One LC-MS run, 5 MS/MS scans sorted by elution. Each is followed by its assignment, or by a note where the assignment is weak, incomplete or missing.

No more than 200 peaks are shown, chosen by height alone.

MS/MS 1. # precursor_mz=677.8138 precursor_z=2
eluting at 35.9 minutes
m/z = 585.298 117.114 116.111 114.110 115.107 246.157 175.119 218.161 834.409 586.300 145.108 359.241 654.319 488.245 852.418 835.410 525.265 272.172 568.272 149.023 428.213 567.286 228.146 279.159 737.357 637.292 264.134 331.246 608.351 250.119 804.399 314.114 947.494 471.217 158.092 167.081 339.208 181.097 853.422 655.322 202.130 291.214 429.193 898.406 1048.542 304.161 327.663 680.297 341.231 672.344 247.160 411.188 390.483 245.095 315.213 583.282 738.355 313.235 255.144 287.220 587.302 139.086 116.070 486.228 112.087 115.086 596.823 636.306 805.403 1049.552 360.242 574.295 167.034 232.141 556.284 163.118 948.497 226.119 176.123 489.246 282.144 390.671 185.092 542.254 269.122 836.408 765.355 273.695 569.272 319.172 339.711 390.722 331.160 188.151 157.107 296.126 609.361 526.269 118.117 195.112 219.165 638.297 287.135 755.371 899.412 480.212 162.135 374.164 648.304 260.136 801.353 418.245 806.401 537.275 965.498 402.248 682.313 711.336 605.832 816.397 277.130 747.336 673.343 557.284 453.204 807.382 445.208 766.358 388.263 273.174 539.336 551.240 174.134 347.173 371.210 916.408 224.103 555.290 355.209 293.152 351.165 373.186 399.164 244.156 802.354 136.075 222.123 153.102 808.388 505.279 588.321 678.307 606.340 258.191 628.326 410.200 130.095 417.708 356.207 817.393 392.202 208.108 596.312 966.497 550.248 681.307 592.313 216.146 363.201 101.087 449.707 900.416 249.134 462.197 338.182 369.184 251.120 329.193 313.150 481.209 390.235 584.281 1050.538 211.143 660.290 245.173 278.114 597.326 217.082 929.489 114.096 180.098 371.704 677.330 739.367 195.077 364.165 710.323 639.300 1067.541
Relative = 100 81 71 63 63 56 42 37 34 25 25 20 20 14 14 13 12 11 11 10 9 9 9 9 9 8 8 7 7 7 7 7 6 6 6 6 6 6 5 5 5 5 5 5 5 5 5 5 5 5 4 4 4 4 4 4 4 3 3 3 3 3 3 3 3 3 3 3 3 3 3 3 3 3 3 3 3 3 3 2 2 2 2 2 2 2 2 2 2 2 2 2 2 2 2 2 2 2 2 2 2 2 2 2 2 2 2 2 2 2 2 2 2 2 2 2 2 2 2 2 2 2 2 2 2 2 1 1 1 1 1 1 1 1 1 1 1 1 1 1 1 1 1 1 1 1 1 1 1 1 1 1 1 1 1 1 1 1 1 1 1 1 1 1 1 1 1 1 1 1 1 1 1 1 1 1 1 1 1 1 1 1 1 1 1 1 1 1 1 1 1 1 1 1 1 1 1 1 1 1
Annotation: 175.12: y1, 304.16: y2, 488.25: y4, 585.30: y5, 293.15: y5 2+, 246.16: b1, 359.24: b2, 157.11: y1-H2O, 158.09: y1-NH3, 287.14: y2-NH3, 373.19: y3-H2O, 374.16: y3-NH3, 471.22: y4-NH3, 567.29: y5-H2O, 568.27: y5-NH3, 654.32: y6-H3PO4, 327.66: y6-H3PO4 2+, 801.35: y7-H3PO4, 898.41: y8-H3PO4, 449.71: y8-H3PO4 2+, 341.23: b2-H2O, 539.34: b4-CH4SO, 672.34: b5-H3PO4, 218.16: a1, 331.25: a2, 167.08: internal PS-H2O, 185.09: internal PS, 195.11: internal PP, 211.14: internal LP, 217.08: internal SE, 245.10: internal PM(ox), 264.13: internal PPS-H2O, 282.14: internal PPS, 411.19: internal PPSE, 112.09: Imm-R-NH3, 145.11: intact tag, 114.11: reporter ion, 115.11: reporter ion, 116.11: reporter ion, 117.11: reporter ion, 118.12: reporter ion 13C, 176.12: y1 13C, 219.17: a1 13C, 247.16: b1 13C, 360.24: b2 13C, 489.25: y4 13C, 569.27: y5-NH3 13C, 586.30: y5 13C, 587.30: y5 13C2, 655.32: y6-H3PO4 13C, 673.34: b5-H3PO4 13C, 802.35: y7-H3PO4 13C, 899.41: y8-H3PO4 13C, 900.42: y8-H3PO4 13C2
Proposed peptide: (itraq4)-TLPM(ox)S(ph)PPSER
Probability correct: 0.99
Other candidates: n/a
Precursor mass error: +0.7 ppm; Intensity explained: 64%; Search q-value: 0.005

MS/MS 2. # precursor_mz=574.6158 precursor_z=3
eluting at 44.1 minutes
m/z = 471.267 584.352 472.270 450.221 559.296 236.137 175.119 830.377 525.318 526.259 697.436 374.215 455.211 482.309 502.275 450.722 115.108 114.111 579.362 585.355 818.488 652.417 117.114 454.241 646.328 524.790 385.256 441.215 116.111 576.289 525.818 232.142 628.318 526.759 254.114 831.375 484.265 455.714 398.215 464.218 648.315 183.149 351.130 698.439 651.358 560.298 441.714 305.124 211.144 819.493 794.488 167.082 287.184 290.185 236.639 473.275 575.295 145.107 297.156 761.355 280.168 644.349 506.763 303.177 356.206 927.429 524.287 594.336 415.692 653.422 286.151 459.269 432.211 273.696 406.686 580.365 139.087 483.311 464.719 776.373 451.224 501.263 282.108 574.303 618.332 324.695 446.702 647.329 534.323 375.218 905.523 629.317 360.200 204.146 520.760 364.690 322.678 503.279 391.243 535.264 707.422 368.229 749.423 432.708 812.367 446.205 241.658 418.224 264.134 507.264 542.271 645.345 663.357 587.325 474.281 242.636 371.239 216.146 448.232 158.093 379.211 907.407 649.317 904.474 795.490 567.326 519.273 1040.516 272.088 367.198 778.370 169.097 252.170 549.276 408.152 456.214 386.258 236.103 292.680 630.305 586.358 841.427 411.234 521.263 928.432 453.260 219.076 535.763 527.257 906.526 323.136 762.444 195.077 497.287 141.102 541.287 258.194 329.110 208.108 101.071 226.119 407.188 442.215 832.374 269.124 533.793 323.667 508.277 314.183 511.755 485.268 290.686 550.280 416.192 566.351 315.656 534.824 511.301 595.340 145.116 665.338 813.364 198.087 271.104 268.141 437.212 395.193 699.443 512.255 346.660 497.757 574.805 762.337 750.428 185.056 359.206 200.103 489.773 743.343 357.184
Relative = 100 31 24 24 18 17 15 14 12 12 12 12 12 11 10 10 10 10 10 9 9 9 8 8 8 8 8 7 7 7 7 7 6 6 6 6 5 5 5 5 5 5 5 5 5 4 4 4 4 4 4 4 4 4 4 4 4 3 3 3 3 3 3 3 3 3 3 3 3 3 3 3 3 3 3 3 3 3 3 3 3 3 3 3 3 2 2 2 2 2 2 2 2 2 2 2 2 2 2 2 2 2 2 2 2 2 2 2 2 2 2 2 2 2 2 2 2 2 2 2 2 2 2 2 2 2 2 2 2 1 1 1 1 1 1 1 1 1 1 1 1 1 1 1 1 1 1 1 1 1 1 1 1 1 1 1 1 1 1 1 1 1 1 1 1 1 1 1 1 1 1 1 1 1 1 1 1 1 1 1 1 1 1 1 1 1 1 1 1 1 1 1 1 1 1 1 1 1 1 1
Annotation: 175.12: y1, 303.18: y2, 471.27: y4, 236.14: y4 2+, 584.35: y5, 292.68: y5 2+, 697.44: y6, 794.49: y7, 450.22: y12 3+, 216.15: b1, 287.18: b2, 374.22: b3, 502.28: b4, 559.30: b5, 646.33: b6, 761.36: b7, 158.09: y1-NH3, 286.15: y2-NH3, 453.26: y4-H2O, 454.24: y4-NH3, 567.33: y5-NH3, 489.77: y9-H3PO4 2+, 356.21: b3-H2O, 484.27: b4-H2O, 541.29: b5-H2O, 542.27: b5-NH3, 628.32: b6-H2O, 743.34: b7-H2O, 830.38: b8-H3PO4, 927.43: b9-H3PO4, 1040.52: b10-H3PO4, 474.28: a4, 618.33: a6, 141.10: internal PA-CO, 169.10: internal PA, 183.15: internal PL-CO, 200.10: internal AQ, 211.14: internal PL, 297.16: internal PAQ, 101.07: Imm-Q, 145.11: intact tag, 114.11: reporter ion, 115.11: reporter ion, 116.11: reporter ion, 117.11: reporter ion, 236.64: y4 2+ 13C, 375.22: b3 13C, 472.27: y4 13C, 473.28: y4 13C2, 485.27: b4-H2O 13C, 503.28: b4 13C, 560.30: b5 13C, 585.36: y5 13C, 586.36: y5 13C2, 629.32: b6-H2O 13C, 647.33: b6 13C, 698.44: y6 13C, 699.44: y6 13C2, 795.49: y7 13C, 831.38: b8-H3PO4 13C, 832.37: b8-H3PO4 13C2, 928.43: b9-H3PO4 13C
Proposed peptide: (itraq4)-AASQGSDS(ph)PLLPAQR
Probability correct: 0.99
Other candidates: n/a
Precursor mass error: -0.7 ppm; Intensity explained: 54%

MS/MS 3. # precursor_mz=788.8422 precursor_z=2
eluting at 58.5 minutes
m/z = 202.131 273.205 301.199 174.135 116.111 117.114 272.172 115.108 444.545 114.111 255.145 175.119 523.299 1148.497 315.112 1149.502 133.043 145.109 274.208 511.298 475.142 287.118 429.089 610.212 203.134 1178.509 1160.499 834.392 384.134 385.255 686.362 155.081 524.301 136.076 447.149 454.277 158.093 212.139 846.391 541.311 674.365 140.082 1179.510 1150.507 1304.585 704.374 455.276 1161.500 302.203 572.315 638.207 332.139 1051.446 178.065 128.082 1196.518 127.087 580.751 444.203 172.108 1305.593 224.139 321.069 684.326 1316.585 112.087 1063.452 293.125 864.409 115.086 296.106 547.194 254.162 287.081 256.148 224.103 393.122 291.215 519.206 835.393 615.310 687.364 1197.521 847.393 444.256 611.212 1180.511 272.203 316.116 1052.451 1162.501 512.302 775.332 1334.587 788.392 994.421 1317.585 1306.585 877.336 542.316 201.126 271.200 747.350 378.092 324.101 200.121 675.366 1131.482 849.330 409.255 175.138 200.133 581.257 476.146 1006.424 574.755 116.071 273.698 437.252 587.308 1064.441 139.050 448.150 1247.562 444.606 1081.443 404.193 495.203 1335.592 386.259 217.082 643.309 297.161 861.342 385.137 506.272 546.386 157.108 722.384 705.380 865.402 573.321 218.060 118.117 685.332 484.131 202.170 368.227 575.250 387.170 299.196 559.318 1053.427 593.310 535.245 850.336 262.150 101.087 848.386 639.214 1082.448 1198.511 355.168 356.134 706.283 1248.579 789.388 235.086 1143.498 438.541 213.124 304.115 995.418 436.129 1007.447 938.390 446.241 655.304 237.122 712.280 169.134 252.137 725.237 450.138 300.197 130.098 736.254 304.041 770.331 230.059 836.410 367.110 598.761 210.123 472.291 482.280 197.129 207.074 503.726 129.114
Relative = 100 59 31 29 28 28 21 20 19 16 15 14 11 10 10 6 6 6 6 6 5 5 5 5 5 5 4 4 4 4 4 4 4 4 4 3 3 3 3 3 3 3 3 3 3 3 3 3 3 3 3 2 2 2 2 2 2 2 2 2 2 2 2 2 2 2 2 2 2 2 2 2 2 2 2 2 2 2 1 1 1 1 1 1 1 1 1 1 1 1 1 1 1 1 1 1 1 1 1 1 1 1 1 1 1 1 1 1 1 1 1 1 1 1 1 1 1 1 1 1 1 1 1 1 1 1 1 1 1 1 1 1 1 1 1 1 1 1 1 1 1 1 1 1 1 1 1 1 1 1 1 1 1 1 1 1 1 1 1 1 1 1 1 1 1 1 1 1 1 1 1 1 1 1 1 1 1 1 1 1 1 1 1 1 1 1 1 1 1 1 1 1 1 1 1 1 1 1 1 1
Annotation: 175.12: y1, 272.17: y2, 385.26: y3, 202.13: b1, 301.20: b2, 615.31: b5, 775.33: b6, 938.39: b7, 157.11: y1-H2O, 158.09: y1-NH3, 254.16: y2-H2O, 255.15: y2-NH3, 368.23: y3-NH3, 454.28: y4-H3PO4, 541.31: y5-H3PO4, 704.37: y6-H3PO4, 864.41: y7-H3PO4, 1178.51: y10-H3PO4, 1304.59: b11-H3PO4, 174.14: a1, 273.21: a2, 587.31: a5, 747.35: a6, 127.09: internal PG-CO, 155.08: internal PG, 169.13: internal VP-CO, 197.13: internal VP, 218.06: internal GC(cam), 296.11: internal C(cam)Y-CO, 315.11: internal PGC(cam), 321.07: internal C(cam)C(cam), 324.10: internal C(cam)Y, 378.09: internal GC(cam)C(cam), 475.14: internal PGC(cam)C(cam), 484.13: internal C(cam)C(cam)Y, 638.21: internal PGC(cam)C(cam)Y, 725.24: internal PGC(cam)C(cam)YS, 112.09: Imm-R-NH3, 129.11: Imm-R, 133.04: Imm-C(cam), 136.08: Imm-Y, 145.11: intact tag, 114.11: reporter ion, 115.11: reporter ion, 116.11: reporter ion, 117.11: reporter ion, 118.12: reporter ion 13C, 175.14: a1 13C, 203.13: b1 13C, 256.15: y2-NH3 13C, 274.21: a2 13C, 302.20: b2 13C, 316.12: internal PGC(cam) 13C, 386.26: y3 13C, 476.15: internal PGC(cam)C(cam) 13C, 542.32: y5-H3PO4 13C, 639.21: internal PGC(cam)C(cam)Y 13C, 705.38: y6-H3PO4 13C, 865.40: y7-H3PO4 13C, 1179.51: y10-H3PO4 13C, 1180.51: y10-H3PO4 13C2, 1305.59: b11-H3PO4 13C, 1306.59: b11-H3PO4 13C2
Proposed peptide: (itraq4)-GVPGC(cam)C(cam)YSS(ph)LPR
Probability correct: 0.70
Other candidates: (itraq4)-GVPGC(cam)C(cam)YS(ph)SLPR - 0.25
The doubt is over which residue is modified.

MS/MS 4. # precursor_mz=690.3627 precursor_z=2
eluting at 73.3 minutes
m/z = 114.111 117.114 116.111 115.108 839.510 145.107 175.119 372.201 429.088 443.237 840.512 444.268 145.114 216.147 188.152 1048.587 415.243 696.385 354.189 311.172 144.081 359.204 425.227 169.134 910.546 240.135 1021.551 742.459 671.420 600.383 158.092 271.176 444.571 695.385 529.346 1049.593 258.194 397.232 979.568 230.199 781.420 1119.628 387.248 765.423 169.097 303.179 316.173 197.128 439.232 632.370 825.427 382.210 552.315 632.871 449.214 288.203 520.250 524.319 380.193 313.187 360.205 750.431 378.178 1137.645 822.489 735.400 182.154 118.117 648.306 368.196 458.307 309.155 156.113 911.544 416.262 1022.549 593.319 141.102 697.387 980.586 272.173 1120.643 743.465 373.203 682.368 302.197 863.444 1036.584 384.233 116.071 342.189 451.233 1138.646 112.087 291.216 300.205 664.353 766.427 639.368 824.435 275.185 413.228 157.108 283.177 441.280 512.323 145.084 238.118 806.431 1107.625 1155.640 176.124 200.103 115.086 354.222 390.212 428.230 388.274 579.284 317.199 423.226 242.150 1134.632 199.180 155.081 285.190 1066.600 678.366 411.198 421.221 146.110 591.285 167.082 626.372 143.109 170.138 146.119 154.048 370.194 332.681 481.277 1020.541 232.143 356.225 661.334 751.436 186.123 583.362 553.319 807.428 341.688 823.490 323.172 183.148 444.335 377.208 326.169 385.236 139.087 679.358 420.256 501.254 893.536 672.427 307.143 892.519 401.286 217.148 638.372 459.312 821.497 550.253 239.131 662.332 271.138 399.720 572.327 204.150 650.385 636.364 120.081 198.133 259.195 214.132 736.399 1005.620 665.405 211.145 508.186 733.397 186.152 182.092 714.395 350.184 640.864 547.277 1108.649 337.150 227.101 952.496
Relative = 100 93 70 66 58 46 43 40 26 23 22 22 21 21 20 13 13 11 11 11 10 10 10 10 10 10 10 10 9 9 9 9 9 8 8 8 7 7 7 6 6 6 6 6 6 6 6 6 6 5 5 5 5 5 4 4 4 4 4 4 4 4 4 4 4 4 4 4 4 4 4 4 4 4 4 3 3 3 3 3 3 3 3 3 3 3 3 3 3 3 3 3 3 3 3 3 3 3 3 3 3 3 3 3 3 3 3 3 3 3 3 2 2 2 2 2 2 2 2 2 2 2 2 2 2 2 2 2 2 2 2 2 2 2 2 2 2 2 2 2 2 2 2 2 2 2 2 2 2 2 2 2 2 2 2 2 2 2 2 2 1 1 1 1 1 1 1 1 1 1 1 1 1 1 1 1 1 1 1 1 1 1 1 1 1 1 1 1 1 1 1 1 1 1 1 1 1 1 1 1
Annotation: 175.12: y1, 288.20: y2, 401.29: y3, 458.31: y4, 529.35: y5, 600.38: y6, 671.42: y7, 742.46: y8, 839.51: y9, 420.26: y9 2+, 910.55: y10, 216.15: b1, 303.18: b2, 157.11: y1-H2O, 158.09: y1-NH3, 271.18: y2-NH3, 441.28: y4-NH3, 512.32: y5-NH3, 583.36: y6-NH3, 822.49: y9-NH3, 979.57: y11-H3PO4, 1066.60: y12-H3PO4, 372.20: b3-H3PO4, 443.24: b4-H3PO4, 682.37: b7-H3PO4, 824.44: b9-H3PO4, 1107.63: b12-H3PO4, 188.15: a1, 275.19: a2, 200.10: internal AAG, 240.14: internal APA, 242.15: internal AGL, 271.14: internal AAAG, 311.17: internal APAA, 313.19: internal AAGL, 382.21: internal PAAAA, 439.23: internal PAAAAG, 112.09: Imm-R-NH3, 145.11: intact tag, 114.11: reporter ion, 115.11: reporter ion, 116.11: reporter ion, 117.11: reporter ion, 118.12: reporter ion 13C, 146.11: intact tag 13C, 176.12: y1 13C, 217.15: b1 13C, 373.20: b3-H3PO4 13C, 459.31: y4 13C, 672.43: y7 13C, 743.47: y8 13C, 823.49: y9-NH3 13C, 840.51: y9 13C, 911.54: y10 13C, 980.59: y11-H3PO4 13C
Proposed peptide: (itraq4)-ASS(ph)APAAAAGLLR
Probability correct: 0.98
Other candidates: n/a
Precursor mass error: +1.2 ppm; Intensity explained: 60%; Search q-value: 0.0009

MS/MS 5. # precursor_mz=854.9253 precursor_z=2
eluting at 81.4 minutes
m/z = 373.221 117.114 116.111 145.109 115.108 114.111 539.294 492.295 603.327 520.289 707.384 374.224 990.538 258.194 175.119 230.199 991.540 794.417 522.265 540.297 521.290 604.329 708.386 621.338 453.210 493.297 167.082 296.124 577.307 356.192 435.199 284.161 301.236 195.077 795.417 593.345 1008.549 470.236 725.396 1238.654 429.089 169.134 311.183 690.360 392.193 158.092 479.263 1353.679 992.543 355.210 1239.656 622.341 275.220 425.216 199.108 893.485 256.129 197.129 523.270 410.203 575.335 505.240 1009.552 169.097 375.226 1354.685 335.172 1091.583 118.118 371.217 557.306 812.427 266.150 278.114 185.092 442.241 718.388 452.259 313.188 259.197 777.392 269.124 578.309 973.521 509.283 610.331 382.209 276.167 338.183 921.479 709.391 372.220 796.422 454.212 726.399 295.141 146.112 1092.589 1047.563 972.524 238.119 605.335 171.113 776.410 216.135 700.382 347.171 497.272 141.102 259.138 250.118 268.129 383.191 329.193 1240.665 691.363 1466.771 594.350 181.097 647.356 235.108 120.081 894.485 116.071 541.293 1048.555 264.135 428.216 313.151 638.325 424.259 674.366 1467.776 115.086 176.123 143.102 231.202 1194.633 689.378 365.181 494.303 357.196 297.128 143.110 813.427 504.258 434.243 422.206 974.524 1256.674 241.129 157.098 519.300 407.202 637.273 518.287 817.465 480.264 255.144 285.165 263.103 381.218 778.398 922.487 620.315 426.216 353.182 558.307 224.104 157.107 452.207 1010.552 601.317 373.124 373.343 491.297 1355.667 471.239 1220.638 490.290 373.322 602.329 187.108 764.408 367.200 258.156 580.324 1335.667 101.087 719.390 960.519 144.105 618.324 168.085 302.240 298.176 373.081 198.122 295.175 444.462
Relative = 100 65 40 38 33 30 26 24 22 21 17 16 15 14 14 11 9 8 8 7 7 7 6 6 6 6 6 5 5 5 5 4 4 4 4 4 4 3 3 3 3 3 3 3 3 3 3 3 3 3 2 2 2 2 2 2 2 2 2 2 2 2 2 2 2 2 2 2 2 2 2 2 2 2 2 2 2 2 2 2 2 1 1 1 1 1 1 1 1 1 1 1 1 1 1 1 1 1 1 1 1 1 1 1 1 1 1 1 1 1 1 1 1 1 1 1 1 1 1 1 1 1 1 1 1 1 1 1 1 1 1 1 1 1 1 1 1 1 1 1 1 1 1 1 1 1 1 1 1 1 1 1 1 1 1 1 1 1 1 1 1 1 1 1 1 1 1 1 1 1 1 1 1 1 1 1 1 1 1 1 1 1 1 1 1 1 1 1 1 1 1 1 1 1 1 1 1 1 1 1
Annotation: 175.12: y1, 276.17: y2, 637.27: y5, 258.19: b1, 373.22: b2, 520.29: b3, 621.34: b4, 718.39: b5, 817.47: b6, 157.11: y1-H2O, 158.09: y1-NH3, 258.16: y2-H2O, 259.14: y2-NH3, 356.19: y3-NH3, 442.24: y4-H3PO4, 539.29: y5-H3PO4, 610.33: y6-H3PO4, 707.38: y7-H3PO4, 794.42: y8-H3PO4, 893.49: y9-H3PO4, 990.54: y10-H3PO4, 1091.58: y11-H3PO4, 1353.68: y13-H3PO4, 355.21: b2-H2O, 603.33: b4-H2O, 700.38: b5-H2O, 1238.65: b11-H3PO4, 230.20: a1, 492.30: a3, 593.35: a4, 141.10: internal PA-CO, 157.10: internal SP-CO, 167.08: internal SP-H2O, 169.10: internal PA, 169.13: internal PV-CO, 171.11: internal TP-CO, 181.10: internal TP-H2O, 185.09: internal SP, 187.11: internal VS, 197.13: internal PV, 199.11: internal TP, 235.11: internal DF-CO, 238.12: internal SPA-H2O, 256.13: internal SPA, 263.10: internal DF, 266.15: internal PAP, 284.16: internal PVS, 298.18: internal TPV, 353.18: internal SPAP, 381.22: internal PVSP, 120.08: Imm-F, 145.11: intact tag, 114.11: reporter ion, 115.11: reporter ion, 116.11: reporter ion, 117.11: reporter ion, 118.12: reporter ion 13C, 146.11: intact tag 13C, 168.09: internal SP-H2O 13C, 176.12: y1 13C, 231.20: a1 13C, 259.20: b1 13C, 285.17: internal PVS 13C, 357.20: y3-NH3 13C, 374.22: b2 13C, 375.23: b2 13C2, 493.30: a3 13C, 494.30: a3 13C2, 521.29: b3 13C, 540.30: y5-H3PO4 13C, 541.29: y5-H3PO4 13C2, 594.35: a4 13C, 604.33: b4-H2O 13C, 605.34: b4-H2O 13C2, 622.34: b4 13C, 708.39: y7-H3PO4 13C, 709.39: y7-H3PO4 13C2, 719.39: b5 13C, 795.42: y8-H3PO4 13C, 796.42: y8-H3PO4 13C2, 894.49: y9-H3PO4 13C, 991.54: y10-H3PO4 13C, 992.54: y10-H3PO4 13C2, 1092.59: y11-H3PO4 13C, 1239.66: b11-H3PO4 13C, 1240.67: b11-H3PO4 13C2, 1354.69: y13-H3PO4 13C, 1355.67: y13-H3PO4 13C2
Proposed peptide: (itraq4)-IDFTPVSPAPS(ph)PTR
Probability correct: 0.95
Other candidates: (itraq4)-IDFTPVS(ph)PAPSPTR - 0.05
The doubt is over which residue is modified.
Precursor mass error: +0.3 ppm; Intensity explained: 80%

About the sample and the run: Source species: Homo sapiens. Experimental condition: strain: HCT116; material: cells; extract: IMAC phosphopeptide enrichment; itraq mix: metastatic clone (116, 117) and non-metastatic parent clone (114, 115). The peptides result from digestion with trypsin. For these measurements the instrument was LTQ Orbitrap Velos.